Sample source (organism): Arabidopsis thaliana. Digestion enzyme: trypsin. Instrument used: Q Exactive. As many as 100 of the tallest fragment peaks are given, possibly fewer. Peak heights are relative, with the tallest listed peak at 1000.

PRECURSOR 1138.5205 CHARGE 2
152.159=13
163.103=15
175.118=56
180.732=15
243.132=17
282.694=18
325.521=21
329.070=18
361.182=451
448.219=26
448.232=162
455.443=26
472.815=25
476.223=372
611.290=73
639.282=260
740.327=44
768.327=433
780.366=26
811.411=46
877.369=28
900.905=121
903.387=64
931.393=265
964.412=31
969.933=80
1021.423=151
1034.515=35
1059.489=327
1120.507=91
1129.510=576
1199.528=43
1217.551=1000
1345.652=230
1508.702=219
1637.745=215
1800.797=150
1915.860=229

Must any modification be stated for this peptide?
Affirmative: cyclisation to pyroglutamate on the N-terminus.

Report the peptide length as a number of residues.
19 residues long.

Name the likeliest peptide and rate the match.
[Gln->pyro-Glu]-QNLHYEYKPVGSHTYDGER (confident, 99%)

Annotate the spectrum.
[(175.118, "y1"), (361.182, "y3"), (448.232, "a4"), (476.223, "b4"), (611.290, "a5"), (639.282, "b5"), (740.327, "y6"), (768.327, "b6"), (877.369, "y7"), (900.905, "b15^2"), (931.393, "b7"), (964.412, "y8"), (1021.423, "y9"), (1059.489, "b8"), (1120.507, "y10"), (1129.510, "p-18^2"), (1199.528, "y11-18"), (1217.551, "y11"), (1345.652, "y12"), (1508.702, "y13"), (1637.745, "b14"), (1800.797, "y15"), (1915.860, "b16")]

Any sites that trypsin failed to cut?
No site was missed.

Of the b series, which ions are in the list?
b4, b5, b6, b7, b8, b14, b15 and b16.

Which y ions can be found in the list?
y1, y3, y6, y7, y8, y9, y10, y11, y12, y13 and y15.